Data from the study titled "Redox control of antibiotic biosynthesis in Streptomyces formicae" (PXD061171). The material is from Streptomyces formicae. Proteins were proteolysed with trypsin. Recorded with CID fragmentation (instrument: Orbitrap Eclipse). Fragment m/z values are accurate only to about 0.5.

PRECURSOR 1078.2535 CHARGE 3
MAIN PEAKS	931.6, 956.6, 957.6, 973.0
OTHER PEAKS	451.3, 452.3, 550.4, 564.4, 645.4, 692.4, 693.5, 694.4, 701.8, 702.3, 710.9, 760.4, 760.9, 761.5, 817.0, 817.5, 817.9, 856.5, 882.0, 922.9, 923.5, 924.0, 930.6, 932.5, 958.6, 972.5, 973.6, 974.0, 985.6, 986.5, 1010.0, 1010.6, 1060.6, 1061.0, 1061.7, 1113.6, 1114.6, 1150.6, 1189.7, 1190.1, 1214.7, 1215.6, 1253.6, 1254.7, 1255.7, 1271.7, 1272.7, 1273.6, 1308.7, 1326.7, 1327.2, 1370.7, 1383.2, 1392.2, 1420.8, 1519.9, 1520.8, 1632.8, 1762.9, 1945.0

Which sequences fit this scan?
[TMTpro]-AAQVGC[Carbamidomethyl]MLATLVIETVGTQEYELK[TMTpro] (99%)

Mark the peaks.
y1 +K[TMTpro] = 451.3, y2 +L = 564.4, y3 +E = 693.5, y4 +Y = 856.5, y5 +E = 985.6, y6 +Q = 1113.6, y7 +T = 1214.7, y8 +G = 1271.7, y9 +V = 1370.7, b11 = 1420.8, b12 +V = 1519.9, b12²⁺ = 760.4, b13 +I = 1632.8, b13²⁺ = 817.0, b15²⁺ +ET = 931.6, b17²⁺ +VG = 1010.0, b18²⁺ +T = 1060.6, y8-H2O = 1253.6, b16-H2O²⁺ = 973.0, y1 13C = 452.3, y3 13C = 694.4, y5 13C = 986.5, y6 13C = 1114.6, y7 13C = 1215.6, y8 13C = 1272.7

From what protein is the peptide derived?
Putative Adenosine kinase (KY5_2143c, A0A291Q602), residues 276 to 299.

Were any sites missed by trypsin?
There are none.

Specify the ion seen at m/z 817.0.
At m/z 817.0 the ion is b13²⁺, which denotes the first 13 residues (AAQVGCMLATLVI), charge 2+.

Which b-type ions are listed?
b11, b12, b13, b15, b17 and b18.